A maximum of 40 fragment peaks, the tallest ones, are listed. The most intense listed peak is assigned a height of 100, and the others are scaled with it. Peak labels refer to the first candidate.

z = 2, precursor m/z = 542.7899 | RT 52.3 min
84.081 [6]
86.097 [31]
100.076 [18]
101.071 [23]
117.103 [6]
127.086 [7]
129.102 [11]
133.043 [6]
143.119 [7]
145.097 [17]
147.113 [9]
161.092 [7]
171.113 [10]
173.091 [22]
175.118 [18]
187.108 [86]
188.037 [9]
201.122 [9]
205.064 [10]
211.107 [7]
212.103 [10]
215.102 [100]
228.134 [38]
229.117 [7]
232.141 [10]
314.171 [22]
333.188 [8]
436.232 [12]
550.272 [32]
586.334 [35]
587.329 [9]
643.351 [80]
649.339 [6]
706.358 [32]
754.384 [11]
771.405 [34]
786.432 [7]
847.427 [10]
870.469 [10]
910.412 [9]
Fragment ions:
175.118 → y1 +R
232.141 → y2 +G
333.188 → y3 +T
586.334 → y6 +PGV
643.351 → y7 +G
771.405 → y8 +Q
870.469 → y9 +V
215.102 → b2 +DV
314.171 → b3 +V
754.384 → y8-NH3
187.108 → a2
201.122 → internal-VT
212.103 → internal-GPG
228.134 → internal-VQ
101.071 → Q immonium
Candidate: DVVQGPGVTGR (0.99)
Chemical formula: C45H77N15O16
Monoisotopic mass: 1083.5673 Da
Mass error: -1.9 ppm
Share of listed intensity explained: 61%
Bonds covered: 7 of 10
Observed mass: 1083.565 Da
Residues whose order the peaks leave open: D1-V2, P6-V8

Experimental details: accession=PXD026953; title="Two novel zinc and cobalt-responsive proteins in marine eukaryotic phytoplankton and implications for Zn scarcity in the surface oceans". Digestion of the proteins employed trypsin. Instrument: Q Exactive.